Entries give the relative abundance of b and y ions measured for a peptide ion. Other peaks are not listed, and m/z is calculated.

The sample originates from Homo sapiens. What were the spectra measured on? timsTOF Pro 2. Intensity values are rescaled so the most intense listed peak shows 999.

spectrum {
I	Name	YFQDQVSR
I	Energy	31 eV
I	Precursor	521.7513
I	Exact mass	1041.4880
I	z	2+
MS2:
361.219(646) y3
489.278(466) y4
604.305(969) y5
682.283(451) b5
732.363(999) y6
879.432(691) y7
}

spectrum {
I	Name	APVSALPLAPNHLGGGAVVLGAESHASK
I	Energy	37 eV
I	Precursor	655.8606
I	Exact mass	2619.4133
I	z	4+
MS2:
268.166(351) b3
355.198(999) b4
426.235(486) b5
450.233(897) y9(2+)
539.319(313) b6
658.315(211) y6
726.894(599) y16(2+)
726.902(761) b16(2+)
729.353(157) y7
749.456(427) b8
762.420(519) b17(2+)
786.374(880) y8
795.423(648) y17(2+)
811.954(346) b18(2+)
820.493(340) b9
899.458(427) y9
900.971(788) y19(2+)
936.490(427) y20(2+)
998.527(545) y10
1041.558(319) y22(2+)
1168.632(108) y12
}

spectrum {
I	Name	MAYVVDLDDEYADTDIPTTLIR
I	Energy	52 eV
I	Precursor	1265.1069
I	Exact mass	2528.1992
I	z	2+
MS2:
288.203(500) y2
401.287(178) y3
465.217(386) b4
502.335(435) y4
564.285(302) b5
679.312(228) b6
700.435(999) y6
792.396(890) b7
813.519(282) y7
907.423(45) b8
928.546(193) y8
1022.450(311) b9
1144.621(366) y10
1151.493(257) b10
1215.658(410) y11
1378.721(163) y12
1385.593(109) b12
}

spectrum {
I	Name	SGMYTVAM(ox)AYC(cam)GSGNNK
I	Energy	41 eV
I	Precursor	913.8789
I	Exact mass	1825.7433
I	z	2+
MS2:
375.199(651) y3
432.220(629) y4
519.252(528) y5
576.274(932) y6
639.281(573) b6
710.318(438) b7
736.304(853) y7
857.353(314) b8
899.368(819) y8
970.405(584) y9
1091.454(999) b10
1117.440(876) y10
1188.477(573) y11
}

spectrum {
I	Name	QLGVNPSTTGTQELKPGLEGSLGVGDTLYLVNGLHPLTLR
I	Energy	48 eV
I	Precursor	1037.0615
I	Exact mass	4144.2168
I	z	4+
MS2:
242.150(459) b2
398.240(327) b4
512.283(408) b5
560.335(488) y10(2+)
599.388(999) y5
736.446(431) y6
826.436(500) b16(2+)
891.499(413) y16(2+)
906.552(436) y8
1020.595(293) y9
1296.213(528) y25(2+)
1313.633(276) b13
1426.717(488) b14
}

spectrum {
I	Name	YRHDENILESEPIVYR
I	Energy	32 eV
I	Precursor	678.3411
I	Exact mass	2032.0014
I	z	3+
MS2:
324.197(900) y5(2+)
408.175(939) b6(2+)
464.717(726) b7(2+)
521.259(779) b8(2+)
553.298(696) y9(2+)
647.388(613) y5
693.818(659) b11(2+)
701.300(371) b5
776.430(848) y6
815.343(583) b6
863.462(999) y7
928.427(340) b7
992.505(666) y8
1041.511(681) b8
}

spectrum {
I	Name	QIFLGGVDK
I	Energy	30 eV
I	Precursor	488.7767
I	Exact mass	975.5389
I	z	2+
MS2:
262.140(38) y2
389.218(71) b3
418.230(336) y4
475.251(825) y5
588.335(113) y6
616.345(124) b6
715.414(85) b7
735.404(999) y7
830.441(94) b8
848.488(99) y8
}

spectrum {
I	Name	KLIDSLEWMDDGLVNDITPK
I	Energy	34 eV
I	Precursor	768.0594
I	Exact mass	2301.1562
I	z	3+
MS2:
345.213(303) y3
450.263(222) y8(2+)
470.297(354) b4
478.774(315) y9(2+)
536.288(365) y10(2+)
557.329(284) b5
573.324(93) y5
616.305(373) b10(2+)
659.321(327) y12(2+)
670.413(389) b6
687.367(291) y6
702.329(428) b12(2+)
786.436(999) y7
799.456(575) b7
808.405(451) b14(2+)
865.427(257) b15(2+)
899.520(245) y8
922.940(381) b16(2+)
956.541(198) y9
985.535(400) b8
1030.006(276) b18(2+)
1071.568(206) y10
1078.533(206) b19(2+)
1116.576(218) b9
1186.595(171) y11
1231.603(198) b10
1317.635(101) y12
1346.630(163) b11
1403.651(171) b12
}

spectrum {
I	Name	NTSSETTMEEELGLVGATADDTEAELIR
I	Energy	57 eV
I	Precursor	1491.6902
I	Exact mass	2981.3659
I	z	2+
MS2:
519.205(744) b5
530.330(999) y4
831.457(662) y7
981.383(795) b9
1061.511(571) y9
1110.426(805) b10
1132.548(449) y10
1233.596(194) y11
1352.552(540) b12
1361.654(469) y13
1460.723(662) y14
1621.726(367) b15
}

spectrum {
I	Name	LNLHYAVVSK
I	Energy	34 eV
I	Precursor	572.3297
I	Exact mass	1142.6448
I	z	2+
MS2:
228.134(657) b2
234.145(391) y2
333.213(693) y3
341.218(428) b3
432.282(277) y4
478.277(587) b4
503.319(762) y5
641.341(620) b5
666.382(367) y6
712.378(848) b6
803.441(787) y7
811.446(999) b7
910.515(285) b8
916.525(685) y8
997.547(351) b9
1030.568(236) y9
}

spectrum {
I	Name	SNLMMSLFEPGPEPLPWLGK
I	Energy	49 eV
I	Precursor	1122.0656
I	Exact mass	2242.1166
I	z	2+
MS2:
446.207(636) b4
503.298(605) y4
600.350(999) y5
924.432(898) b8
1190.657(686) y11
}

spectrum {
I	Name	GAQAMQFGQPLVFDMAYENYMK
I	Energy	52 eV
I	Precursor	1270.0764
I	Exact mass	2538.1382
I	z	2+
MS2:
328.162(885) b4
441.217(386) y3
459.202(628) b5
587.261(431) b6
684.302(515) y5
734.329(643) b7
791.350(741) b8
847.365(605) y6
918.403(356) y7
919.409(628) b9
1049.443(220) y8
1129.546(999) b11
1164.470(447) y9
1228.614(855) b12
1311.538(424) y10
1375.683(257) b13
1620.744(242) y13
1621.750(431) b15
}